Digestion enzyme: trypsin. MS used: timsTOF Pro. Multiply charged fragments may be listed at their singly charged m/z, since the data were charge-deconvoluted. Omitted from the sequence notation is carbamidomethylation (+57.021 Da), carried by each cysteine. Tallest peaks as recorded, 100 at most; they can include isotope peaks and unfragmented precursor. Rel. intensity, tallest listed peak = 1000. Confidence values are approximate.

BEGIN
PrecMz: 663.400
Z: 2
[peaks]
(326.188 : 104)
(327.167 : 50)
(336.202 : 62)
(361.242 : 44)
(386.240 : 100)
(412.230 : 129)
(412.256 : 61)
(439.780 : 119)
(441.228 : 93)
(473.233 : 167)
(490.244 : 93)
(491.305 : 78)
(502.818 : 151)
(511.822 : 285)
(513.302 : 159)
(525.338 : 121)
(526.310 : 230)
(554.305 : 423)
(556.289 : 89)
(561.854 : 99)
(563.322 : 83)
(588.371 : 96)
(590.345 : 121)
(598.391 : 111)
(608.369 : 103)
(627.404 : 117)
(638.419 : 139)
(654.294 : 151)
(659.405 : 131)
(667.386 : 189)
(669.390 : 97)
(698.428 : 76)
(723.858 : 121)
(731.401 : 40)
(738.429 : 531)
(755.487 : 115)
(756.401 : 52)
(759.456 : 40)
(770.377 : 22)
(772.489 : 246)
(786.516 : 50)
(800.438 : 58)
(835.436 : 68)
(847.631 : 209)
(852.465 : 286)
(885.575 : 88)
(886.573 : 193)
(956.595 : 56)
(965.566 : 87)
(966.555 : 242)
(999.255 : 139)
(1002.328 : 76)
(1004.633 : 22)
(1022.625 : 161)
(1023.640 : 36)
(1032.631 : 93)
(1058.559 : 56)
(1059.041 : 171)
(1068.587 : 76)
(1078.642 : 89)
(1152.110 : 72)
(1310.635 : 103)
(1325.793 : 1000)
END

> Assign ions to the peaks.
361.242 [y3] | 588.371 [y5] | 659.405 [y6] | 772.489 [y7] | 885.575 [y8] | 1022.625 [y9] | 511.822 [y9++] | 441.228 [b4] | 554.305 [b5] | 667.386 [b6] | 738.429 [b7] | 852.465 [b8] | 965.566 [b9] | 1078.642 [b10] | 590.345 [b11++] | 1004.633 [y9-H2O] | 502.818 [y9-H2O++] | 835.436 [b8-NH3] | 526.310 [a5] | 1325.793 [precursor] | 412.256 [LLAN internal]

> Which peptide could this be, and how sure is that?
GFVHLLANILTK
Posterior probability: 99%

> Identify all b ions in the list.
b4, b5, b6, b7, b8, b9, b10 and b11.

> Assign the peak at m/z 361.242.
At m/z 361.242: y3, corresponding to the last 3 residues (LTK), charge 1+.